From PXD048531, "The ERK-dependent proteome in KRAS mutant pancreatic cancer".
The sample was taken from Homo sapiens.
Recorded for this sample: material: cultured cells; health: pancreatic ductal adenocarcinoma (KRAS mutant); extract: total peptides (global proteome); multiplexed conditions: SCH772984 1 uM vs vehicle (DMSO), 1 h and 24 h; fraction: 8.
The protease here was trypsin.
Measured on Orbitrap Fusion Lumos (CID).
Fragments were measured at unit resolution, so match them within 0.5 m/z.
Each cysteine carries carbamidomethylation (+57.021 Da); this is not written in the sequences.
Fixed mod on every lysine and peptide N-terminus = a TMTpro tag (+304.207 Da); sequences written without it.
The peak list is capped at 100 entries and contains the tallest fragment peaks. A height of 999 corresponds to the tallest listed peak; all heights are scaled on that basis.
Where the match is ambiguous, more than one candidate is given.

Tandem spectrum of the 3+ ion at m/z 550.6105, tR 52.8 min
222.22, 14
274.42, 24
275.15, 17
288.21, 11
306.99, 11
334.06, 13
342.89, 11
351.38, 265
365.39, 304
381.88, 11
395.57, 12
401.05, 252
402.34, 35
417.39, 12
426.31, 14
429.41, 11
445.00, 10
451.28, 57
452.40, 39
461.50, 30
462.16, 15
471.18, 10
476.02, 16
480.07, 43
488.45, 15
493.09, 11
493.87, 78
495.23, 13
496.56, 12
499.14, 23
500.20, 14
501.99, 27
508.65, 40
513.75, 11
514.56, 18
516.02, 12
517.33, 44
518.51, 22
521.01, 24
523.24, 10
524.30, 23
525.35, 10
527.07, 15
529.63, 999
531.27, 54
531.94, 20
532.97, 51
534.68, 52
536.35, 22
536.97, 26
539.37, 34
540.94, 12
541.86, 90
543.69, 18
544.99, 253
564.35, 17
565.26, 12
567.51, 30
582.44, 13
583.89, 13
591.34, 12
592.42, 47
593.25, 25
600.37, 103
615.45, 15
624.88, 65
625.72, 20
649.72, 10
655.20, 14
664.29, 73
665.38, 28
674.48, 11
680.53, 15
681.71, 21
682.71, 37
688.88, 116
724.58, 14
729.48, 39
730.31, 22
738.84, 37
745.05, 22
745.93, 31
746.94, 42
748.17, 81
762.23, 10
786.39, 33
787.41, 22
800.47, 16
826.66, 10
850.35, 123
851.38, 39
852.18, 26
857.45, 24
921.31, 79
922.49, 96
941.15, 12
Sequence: TWHAWM(ox)DNIR
Probability correct: 99%
Modified residues: oxidation on M6
Precursor error: -0.5 ppm
Matched intensity: 51%
Bonds covered: 6 of 9
Source protein: Valine--tRNA ligase (VARS1, P26640)
Organism: Homo sapiens
Ions assigned: 365.39 -> b3^2 | 401.05 -> b4^2 | 402.34 -> y3 | 493.87 -> b5^2 | 517.33 -> y4 | 529.63 -> y8^2 | 544.99 -> precursor-H2O^3 | 567.51 -> b6^2 | 592.42 -> b2 | 624.88 -> b7^2 | 664.29 -> y5 | 665.38 -> y5 iso1 | 850.35 -> y6 | 851.38 -> y6 iso1 | 921.31 -> y7